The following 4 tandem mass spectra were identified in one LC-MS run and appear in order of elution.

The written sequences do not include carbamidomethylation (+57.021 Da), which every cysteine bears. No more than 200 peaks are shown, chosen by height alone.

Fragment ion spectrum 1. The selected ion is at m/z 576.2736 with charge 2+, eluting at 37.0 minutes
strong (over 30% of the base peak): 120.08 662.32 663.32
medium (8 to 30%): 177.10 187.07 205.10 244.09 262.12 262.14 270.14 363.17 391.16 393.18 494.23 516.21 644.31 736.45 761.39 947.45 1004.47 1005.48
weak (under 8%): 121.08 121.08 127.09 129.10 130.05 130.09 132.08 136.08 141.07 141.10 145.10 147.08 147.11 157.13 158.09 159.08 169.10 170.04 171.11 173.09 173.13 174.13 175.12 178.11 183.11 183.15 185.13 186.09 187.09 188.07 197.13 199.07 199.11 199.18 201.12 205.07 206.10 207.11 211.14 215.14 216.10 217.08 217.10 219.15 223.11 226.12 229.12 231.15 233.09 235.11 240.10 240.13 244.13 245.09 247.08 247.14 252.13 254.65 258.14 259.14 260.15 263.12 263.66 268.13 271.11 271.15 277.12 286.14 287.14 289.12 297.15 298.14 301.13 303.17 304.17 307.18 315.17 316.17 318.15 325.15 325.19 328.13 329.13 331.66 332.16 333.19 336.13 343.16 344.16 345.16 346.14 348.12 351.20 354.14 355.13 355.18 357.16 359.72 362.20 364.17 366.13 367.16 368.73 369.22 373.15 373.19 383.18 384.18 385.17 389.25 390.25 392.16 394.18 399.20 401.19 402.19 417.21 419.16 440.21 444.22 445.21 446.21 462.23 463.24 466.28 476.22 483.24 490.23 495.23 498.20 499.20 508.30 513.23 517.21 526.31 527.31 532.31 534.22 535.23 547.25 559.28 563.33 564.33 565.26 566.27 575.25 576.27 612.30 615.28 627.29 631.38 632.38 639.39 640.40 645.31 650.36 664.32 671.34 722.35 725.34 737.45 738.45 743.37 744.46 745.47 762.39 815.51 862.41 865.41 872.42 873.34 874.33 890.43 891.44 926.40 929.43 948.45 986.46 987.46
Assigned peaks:
| m/z | ion |
|---|---|
| 147.11 | y1 |
| 262.14 | y2 |
| 393.18 | y3 |
| 494.23 | y4 |
| 565.26 | y5 |
| 662.32 | y6 |
| 331.66 | y6²⁺ |
| 761.39 | y7 |
| 947.45 | y9 |
| 1004.47 | y10 |
| 205.10 | b2 |
| 262.12 | b3 |
| 391.16 | b4 |
| 490.23 | b5 |
| 129.10 | y1-H2O |
| 130.09 | y1-NH3 |
| 244.13 | y2-H2O |
| 476.22 | y4-H2O |
| 547.25 | y5-H2O |
| 644.31 | y6-H2O |
| 929.43 | y9-H2O |
| 986.46 | y10-H2O |
| 187.09 | b2-H2O |
| 373.15 | b4-H2O |
| 177.10 | a2 |
| 363.17 | a4 |
| 462.23 | a5 |
| 576.27 | prec²⁺ |
| 141.10 | int. PA-CO |
| 145.10 | int. AT-CO |
| 159.08 | int. GE-CO |
| 169.10 | int. PA |
| 173.09 | int. AT |
| 187.07 | int. GE |
| 197.13 | int. VP |
| 201.12 | int. EV-CO |
| 229.12 | int. EV |
| 233.09 | int. TM |
| 244.09 | int. GGE |
| 247.08 | int. MD |
| 252.13 | int. PAT-H2O |
| 268.13 | int. GEV-H2O |
| 270.14 | int. PAT |
| 286.14 | int. GEV |
| 343.16 | int. GGEV |
| 348.12 | int. TMD |
| 401.19 | int. PATM |
| 419.16 | int. ATMD |
| 516.21 | int. PATMD |
| 120.08 | imm. F |
| 121.08 | imm. F iso1 |
| 178.11 | a2 iso1 |
| 188.07 | int. GE iso1 |
| 206.10 | b2 iso1 |
| 245.09 | int. GGE iso1 |
| 263.12 | b3 iso1 |
| 271.15 | int. PAT iso1 |
| 287.14 | int. GEV iso1 |
| 332.16 | y6²⁺ iso1 |
| 344.16 | int. GGEV iso1 |
| 364.17 | a4 iso1 |
| 392.16 | b4 iso1 |
| 394.18 | y3 iso1 |
| 402.19 | int. PATM iso1 |
| 463.24 | a5 iso1 |
| 495.23 | y4 iso1 |
| 517.21 | int. PATMD iso1 |
| 566.27 | y5 iso1 |
| 645.31 | y6-H2O iso1 |
| 663.32 | y6 iso1 |
| 664.32 | y6 iso2 |
| 762.39 | y7 iso1 |
| 948.45 | y9 iso1 |
| 1005.48 | y10 iso1 |
Plausible peptides: {"FGGEVPATMDK": "99%"}
Chemical formula: C50H78N12O17S; Observed mass: 1150.533 Da; Order not shown by the fragments: none

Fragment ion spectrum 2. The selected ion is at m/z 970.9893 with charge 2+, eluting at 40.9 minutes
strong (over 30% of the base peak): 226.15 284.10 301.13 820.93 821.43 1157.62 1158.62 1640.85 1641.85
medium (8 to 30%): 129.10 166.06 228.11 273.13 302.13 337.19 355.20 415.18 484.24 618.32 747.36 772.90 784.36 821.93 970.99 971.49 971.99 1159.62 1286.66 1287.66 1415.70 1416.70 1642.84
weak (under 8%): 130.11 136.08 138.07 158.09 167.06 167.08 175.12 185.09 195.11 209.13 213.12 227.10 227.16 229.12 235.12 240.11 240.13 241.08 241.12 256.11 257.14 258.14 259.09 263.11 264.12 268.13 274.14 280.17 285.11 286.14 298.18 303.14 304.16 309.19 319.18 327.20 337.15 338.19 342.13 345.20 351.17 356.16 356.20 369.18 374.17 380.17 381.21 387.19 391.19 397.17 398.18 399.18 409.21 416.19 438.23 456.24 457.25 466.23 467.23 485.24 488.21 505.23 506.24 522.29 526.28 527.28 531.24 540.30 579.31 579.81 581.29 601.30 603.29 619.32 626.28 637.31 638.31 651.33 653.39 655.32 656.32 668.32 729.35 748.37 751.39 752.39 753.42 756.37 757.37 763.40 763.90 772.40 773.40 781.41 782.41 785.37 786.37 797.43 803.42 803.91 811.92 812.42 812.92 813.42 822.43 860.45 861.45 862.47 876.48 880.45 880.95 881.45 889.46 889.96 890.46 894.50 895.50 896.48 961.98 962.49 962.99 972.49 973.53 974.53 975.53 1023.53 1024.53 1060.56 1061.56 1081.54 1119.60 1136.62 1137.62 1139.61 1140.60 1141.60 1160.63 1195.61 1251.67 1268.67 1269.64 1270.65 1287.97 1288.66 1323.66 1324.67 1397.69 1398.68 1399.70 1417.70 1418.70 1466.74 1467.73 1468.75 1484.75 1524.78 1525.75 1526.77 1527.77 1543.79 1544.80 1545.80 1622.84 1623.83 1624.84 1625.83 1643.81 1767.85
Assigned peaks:
| m/z | ion |
|---|---|
| 175.12 | y1 |
| 304.16 | y2 |
| 391.19 | y3 |
| 505.23 | y4 |
| 618.32 | y5 |
| 747.36 | y6 |
| 860.45 | y7 |
| 973.53 | y8 |
| 1060.56 | y9 |
| 1157.62 | y10 |
| 579.31 | y10²⁺ |
| 1286.66 | y11 |
| 1415.70 | y12 |
| 1543.79 | y13 |
| 772.40 | y13²⁺ |
| 1640.85 | y14 |
| 820.93 | y14²⁺ |
| 889.46 | y15²⁺ |
| 301.13 | b2 |
| 398.18 | b3 |
| 526.28 | b4 |
| 655.32 | b5 |
| 784.36 | b6 |
| 1081.54 | b9 |
| 1323.66 | b11 |
| 158.09 | y1-NH3 |
| 374.17 | y3-NH3 |
| 488.21 | y4-NH3 |
| 601.30 | y5-NH3 |
| 729.35 | y6-H2O |
| 1139.61 | y10-H2O |
| 1140.60 | y10-NH3 |
| 1269.64 | y11-NH3 |
| 1397.69 | y12-H2O |
| 763.40 | y13-H2O²⁺ |
| 1622.84 | y14-H2O |
| 1623.83 | y14-NH3 |
| 811.92 | y14-H2O²⁺ |
| 812.42 | y14-NH3²⁺ |
| 880.45 | y15-H2O²⁺ |
| 380.17 | b3-H2O |
| 637.31 | b5-H2O |
| 273.13 | a2 |
| 756.37 | a6 |
| 961.98 | prec-H2O²⁺ |
| 970.99 | prec²⁺ |
| 167.08 | int. PS-H2O |
| 185.09 | int. PS |
| 226.15 | int. PK |
| 227.10 | int. EP |
| 235.12 | int. HP |
| 240.13 | int. KE-H2O |
| 241.08 | int. EE-H2O |
| 258.14 | int. KE |
| 259.09 | int. EE |
| 280.17 | int. PSL-H2O |
| 298.18 | int. PSL |
| 337.19 | int. PKE-H2O |
| 355.20 | int. PKE |
| 369.18 | int. KEE-H2O |
| 387.19 | int. KEE |
| 484.24 | int. PKEE |
| 540.30 | int. PSLIE |
| 581.29 | int. PKEEP |
| 653.39 | int. PSLIEI |
| 668.32 | int. PKEEPS |
| 136.08 | imm. Y |
| 227.16 | int. PK iso1 |
| 274.14 | a2 iso1 |
| 302.13 | b2 iso1 |
| 303.14 | b2 iso2 |
| 338.19 | int. PKE-H2O iso1 |
| 356.20 | int. PKE iso1 |
| 399.18 | b3 iso1 |
| 485.24 | int. PKEE iso1 |
| 506.24 | y4 iso1 |
| 527.28 | b4 iso1 |
| 579.81 | y10²⁺ iso1 |
| 619.32 | y5 iso1 |
| 638.31 | b5-H2O iso1 |
| 656.32 | b5 iso1 |
| 748.37 | y6 iso1 |
| 757.37 | a6 iso1 |
| 763.90 | y13-H2O²⁺ iso1 |
| 772.90 | y13²⁺ iso1 |
| 773.40 | y13²⁺ iso2 |
| 785.37 | b6 iso1 |
| 786.37 | b6 iso2 |
| 812.92 | y14-NH3²⁺ iso1 |
| 813.42 | y14-NH3²⁺ iso2 |
| 821.43 | y14²⁺ iso1 |
| 821.93 | y14²⁺ iso2 |
| 822.43 | y14²⁺ iso3 |
| 861.45 | y7 iso1 |
| 862.47 | y7 iso2 |
| 880.95 | y15-H2O²⁺ iso1 |
| 881.45 | y15-H2O²⁺ iso2 |
| 889.96 | y15²⁺ iso1 |
| 890.46 | y15²⁺ iso2 |
| 971.49 | prec²⁺ iso1 |
| 971.99 | prec²⁺ iso2 |
| 972.49 | prec²⁺ iso3 |
| 974.53 | y8 iso1 |
| 975.53 | y8 iso2 |
| 1061.56 | y9 iso1 |
| 1141.60 | y10-NH3 iso1 |
| 1158.62 | y10 iso1 |
| 1159.62 | y10 iso2 |
| 1160.63 | y10 iso3 |
| 1270.65 | y11-NH3 iso1 |
| 1287.66 | y11 iso1 |
| 1288.66 | y11 iso2 |
| 1324.67 | b11 iso1 |
| 1398.68 | y12-H2O iso1 |
| 1399.70 | y12-H2O iso2 |
| 1416.70 | y12 iso1 |
| 1417.70 | y12 iso2 |
| 1418.70 | y12 iso3 |
| 1544.80 | y13 iso1 |
| 1545.80 | y13 iso2 |
| 1624.84 | y14-NH3 iso1 |
| 1625.83 | y14-NH3 iso2 |
| 1641.85 | y14 iso1 |
| 1642.84 | y14 iso2 |
Plausible peptides: {"YHPKEEPSLIEINSER": "99%"}
Chemical formula: C85H133N23O29; Observed mass: 1939.964 Da; Order not shown by the fragments: none

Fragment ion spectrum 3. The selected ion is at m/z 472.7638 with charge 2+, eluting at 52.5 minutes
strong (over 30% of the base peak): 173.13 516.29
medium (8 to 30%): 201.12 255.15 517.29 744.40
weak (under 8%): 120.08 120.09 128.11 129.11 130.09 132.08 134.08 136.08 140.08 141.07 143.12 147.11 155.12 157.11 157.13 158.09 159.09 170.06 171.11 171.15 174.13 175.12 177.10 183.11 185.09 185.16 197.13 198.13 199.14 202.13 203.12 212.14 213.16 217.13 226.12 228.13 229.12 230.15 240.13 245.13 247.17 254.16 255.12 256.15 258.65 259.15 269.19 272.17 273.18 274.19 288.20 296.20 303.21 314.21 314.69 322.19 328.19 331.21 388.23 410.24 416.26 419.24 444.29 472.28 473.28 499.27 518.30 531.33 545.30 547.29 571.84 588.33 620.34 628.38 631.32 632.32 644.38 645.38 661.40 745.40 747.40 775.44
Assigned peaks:
| m/z | ion |
|---|---|
| 175.12 | y1 |
| 272.17 | y2 |
| 419.24 | y3 |
| 516.29 | y4 |
| 258.65 | y4²⁺ |
| 631.32 | y5 |
| 744.40 | y6 |
| 201.12 | b2 |
| 314.21 | b3 |
| 157.11 | y1-H2O |
| 158.09 | y1-NH3 |
| 254.16 | y2-H2O |
| 255.15 | y2-NH3 |
| 499.27 | y4-NH3 |
| 183.11 | b2-H2O |
| 296.20 | b3-H2O |
| 173.13 | a2 |
| 185.16 | int. VL-CO |
| 213.16 | int. VL |
| 217.13 | int. PF-CO |
| 229.12 | int. LD |
| 245.13 | int. PF |
| 328.19 | int. VLD |
| 120.08 | imm. F |
| 129.11 | imm. R |
| 174.13 | a2 iso1 |
| 202.13 | b2 iso1 |
| 256.15 | y2-NH3 iso1 |
| 259.15 | y4²⁺ iso1 |
| 273.18 | y2 iso1 |
| 517.29 | y4 iso1 |
| 518.30 | y4 iso2 |
| 632.32 | y5 iso1 |
| 745.40 | y6 iso1 |
Plausible peptides: {"TVLDPFPR": "99%"}
Chemical formula: C44H69N11O12; Observed mass: 943.513 Da; Order not shown by the fragments: T1-V2

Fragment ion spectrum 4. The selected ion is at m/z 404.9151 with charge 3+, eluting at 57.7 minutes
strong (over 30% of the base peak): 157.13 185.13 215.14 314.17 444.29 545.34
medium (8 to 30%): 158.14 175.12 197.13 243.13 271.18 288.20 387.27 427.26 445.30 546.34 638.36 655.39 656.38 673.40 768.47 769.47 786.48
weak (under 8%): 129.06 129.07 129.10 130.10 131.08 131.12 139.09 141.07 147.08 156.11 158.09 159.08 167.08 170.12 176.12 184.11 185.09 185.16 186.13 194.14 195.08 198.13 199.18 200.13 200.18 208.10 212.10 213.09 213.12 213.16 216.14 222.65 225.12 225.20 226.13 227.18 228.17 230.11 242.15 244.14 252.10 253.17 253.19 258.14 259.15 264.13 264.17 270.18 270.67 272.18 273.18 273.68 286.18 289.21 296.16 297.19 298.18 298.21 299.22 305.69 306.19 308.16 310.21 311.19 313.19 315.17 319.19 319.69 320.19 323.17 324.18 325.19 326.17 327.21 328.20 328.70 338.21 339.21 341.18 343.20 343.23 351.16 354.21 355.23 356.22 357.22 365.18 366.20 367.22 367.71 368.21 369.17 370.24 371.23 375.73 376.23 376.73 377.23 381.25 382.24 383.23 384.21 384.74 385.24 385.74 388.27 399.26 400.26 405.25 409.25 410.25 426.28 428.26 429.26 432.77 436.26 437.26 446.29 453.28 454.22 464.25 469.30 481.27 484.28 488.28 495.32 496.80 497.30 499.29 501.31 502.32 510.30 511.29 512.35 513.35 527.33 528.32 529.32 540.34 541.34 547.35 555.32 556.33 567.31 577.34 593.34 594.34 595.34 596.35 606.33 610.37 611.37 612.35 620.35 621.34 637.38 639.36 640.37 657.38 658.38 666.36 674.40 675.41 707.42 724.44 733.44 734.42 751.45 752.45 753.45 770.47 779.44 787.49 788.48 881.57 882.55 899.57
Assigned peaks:
| m/z | ion |
|---|---|
| 175.12 | y1 |
| 288.20 | y2 |
| 387.27 | y3 |
| 194.14 | y3²⁺ |
| 444.29 | y4 |
| 222.65 | y4²⁺ |
| 545.34 | y5 |
| 273.18 | y5²⁺ |
| 673.40 | y6 |
| 786.48 | y7 |
| 899.57 | y8 |
| 185.13 | b2 |
| 314.17 | b3 |
| 427.26 | b4 |
| 540.34 | b5 |
| 158.09 | y1-NH3 |
| 271.18 | y2-NH3 |
| 370.24 | y3-NH3 |
| 426.28 | y4-H2O |
| 527.33 | y5-H2O |
| 528.32 | y5-NH3 |
| 264.17 | y5-H2O²⁺ |
| 655.39 | y6-H2O |
| 656.38 | y6-NH3 |
| 328.20 | y6-H2O²⁺ |
| 768.47 | y7-H2O |
| 384.74 | y7-H2O²⁺ |
| 296.16 | b3-H2O |
| 157.13 | a2 |
| 286.18 | a3 |
| 399.26 | a4 |
| 512.35 | a5 |
| 131.08 | int. TG-CO |
| 141.07 | int. TG-H2O |
| 159.08 | int. TG |
| 185.16 | int. VI-CO |
| 199.18 | int. IL-CO |
| 212.10 | int. QT-H2O |
| 213.16 | int. VI |
| 215.14 | int. IE-CO |
| 225.12 | int. IE-H2O |
| 227.18 | int. IL |
| 230.11 | int. QT |
| 242.15 | int. LQ |
| 243.13 | int. IE |
| 258.14 | int. TGV |
| 270.18 | int. GVI |
| 325.19 | int. LQT-H2O |
| 338.21 | int. IEI-H2O |
| 343.20 | int. LQT |
| 355.23 | int. ILQ |
| 356.22 | int. IEI |
| 371.23 | int. TGVI |
| 469.30 | int. IEIL |
| 484.28 | int. EILQ |
| 158.14 | a2 iso1 |
| 176.12 | y1 iso1 |
| 186.13 | b2 iso1 |
| 200.18 | int. IL-CO iso1 |
| 216.14 | int. IE-CO iso1 |
| 226.13 | int. IE-H2O iso1 |
| 244.14 | int. IE iso1 |
| 259.15 | int. TGV iso1 |
| 272.18 | y2-NH3 iso1 |
| 273.68 | y5²⁺ iso1 |
| 289.21 | y2 iso1 |
| 315.17 | b3 iso1 |
| 328.70 | y6-H2O²⁺ iso1 |
| 339.21 | int. IEI-H2O iso1 |
| 357.22 | int. IEI iso1 |
| 385.24 | y7-H2O²⁺ iso1 |
| 388.27 | y3 iso1 |
| 400.26 | a4 iso1 |
| 428.26 | b4 iso1 |
| 429.26 | b4 iso2 |
| 445.30 | y4 iso1 |
| 446.29 | y4 iso2 |
| 513.35 | a5 iso1 |
| 529.32 | y5-NH3 iso1 |
| 541.34 | b5 iso1 |
| 546.34 | y5 iso1 |
| 547.35 | y5 iso2 |
| 657.38 | y6-NH3 iso1 |
| 658.38 | y6-NH3 iso2 |
| 674.40 | y6 iso1 |
| 675.41 | y6 iso2 |
| 769.47 | y7-H2O iso1 |
| 770.47 | y7-H2O iso2 |
| 787.49 | y7 iso1 |
| 788.48 | y7 iso2 |
Plausible peptides: {"AIEILQTGVIR": "99%"}
Chemical formula: C54H97N15O16; Observed mass: 1211.723 Da; Order not shown by the fragments: A1-I2

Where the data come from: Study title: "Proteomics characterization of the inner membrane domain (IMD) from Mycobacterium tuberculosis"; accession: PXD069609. Sample source (organism): Mycobacterium tuberculosis TBR27. Membrane fractions pelleted, SDS-PAGE short run, in-gel trypsin digestion; nanoLC on C18 column, 150 min gradient, Q Exactive DDA, HCD. Recorded for this sample: material: inner membrane domain fraction; medium: Middlebrook 7H9 with OADC. The enzyme used for digestion was trypsin. Acquired on Q Exactive.